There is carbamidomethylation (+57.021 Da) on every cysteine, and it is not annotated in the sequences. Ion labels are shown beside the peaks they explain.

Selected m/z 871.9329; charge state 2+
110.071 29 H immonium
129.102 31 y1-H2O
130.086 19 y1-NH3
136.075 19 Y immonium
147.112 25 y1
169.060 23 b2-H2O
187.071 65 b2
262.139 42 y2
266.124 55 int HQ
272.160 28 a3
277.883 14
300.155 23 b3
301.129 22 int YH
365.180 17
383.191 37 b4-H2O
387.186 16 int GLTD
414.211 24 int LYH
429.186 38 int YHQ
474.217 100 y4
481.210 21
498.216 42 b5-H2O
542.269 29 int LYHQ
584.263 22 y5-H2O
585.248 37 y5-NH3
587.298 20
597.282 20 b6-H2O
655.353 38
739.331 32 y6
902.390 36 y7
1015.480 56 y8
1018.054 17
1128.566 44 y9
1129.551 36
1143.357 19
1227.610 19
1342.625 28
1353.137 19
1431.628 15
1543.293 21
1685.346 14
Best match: EGLTDVILYHQPDDK (secure)
Formula: C77H119N19O27 | Cleavages seen: 9 of 14 | Protein: Heterogeneous nuclear ribonucleoprotein Q (SYNCRIP, O60506) | Protein positions: 268-282

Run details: Sample: Homo sapiens. The peptide ions were fragmented by HCD.